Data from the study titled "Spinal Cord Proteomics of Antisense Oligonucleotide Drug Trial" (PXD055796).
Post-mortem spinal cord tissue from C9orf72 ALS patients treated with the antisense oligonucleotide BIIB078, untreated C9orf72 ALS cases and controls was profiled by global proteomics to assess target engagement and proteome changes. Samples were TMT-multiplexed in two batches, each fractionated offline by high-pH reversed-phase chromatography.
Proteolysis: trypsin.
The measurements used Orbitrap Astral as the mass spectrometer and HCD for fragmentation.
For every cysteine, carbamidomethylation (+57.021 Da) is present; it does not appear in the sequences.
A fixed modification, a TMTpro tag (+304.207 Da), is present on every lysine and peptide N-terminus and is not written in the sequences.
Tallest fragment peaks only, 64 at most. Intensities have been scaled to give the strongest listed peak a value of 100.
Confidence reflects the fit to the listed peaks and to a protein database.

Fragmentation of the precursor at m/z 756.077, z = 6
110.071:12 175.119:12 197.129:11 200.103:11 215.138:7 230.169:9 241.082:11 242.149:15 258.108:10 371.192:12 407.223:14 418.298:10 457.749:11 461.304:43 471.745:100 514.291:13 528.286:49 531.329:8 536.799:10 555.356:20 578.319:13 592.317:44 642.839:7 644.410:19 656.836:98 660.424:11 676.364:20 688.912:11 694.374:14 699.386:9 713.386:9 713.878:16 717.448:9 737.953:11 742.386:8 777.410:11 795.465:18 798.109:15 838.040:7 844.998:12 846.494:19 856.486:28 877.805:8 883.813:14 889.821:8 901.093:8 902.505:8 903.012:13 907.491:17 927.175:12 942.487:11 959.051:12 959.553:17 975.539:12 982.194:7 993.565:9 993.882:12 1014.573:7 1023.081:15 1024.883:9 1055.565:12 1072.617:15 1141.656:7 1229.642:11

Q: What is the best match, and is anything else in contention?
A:
* LHEEEIQELQAQIQEQHVQIDVDVSKPDLTAALR - 99%

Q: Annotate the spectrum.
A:
110.071: imm. H
175.119: y1
197.129: int. LT-H2O
200.103: int. QA
215.138: int. LT
242.149: int. IQ
258.108: int. QE
371.192: int. EIQ
407.223: b4++
418.298: b1
471.745: b5++
514.291: y5-NH3
528.286: b6++
531.329: y5
555.356: b2
592.317: b7++
644.410: y6
656.836: b8++
713.386: b9++
737.953: y11++
777.410: b10++
795.465: y12++
844.998: y13++
856.486: y8
902.505: y14++
903.012: y14++ M+1
927.175: y22+++
942.487: b5
959.051: y15++
959.553: y15++ M+1
1014.573: y16-NH3++
1023.081: y16++
1055.565: b6
1072.617: y17++

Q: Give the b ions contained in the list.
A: b1, b2, b4, b5, b6, b7, b8, b9 and b10.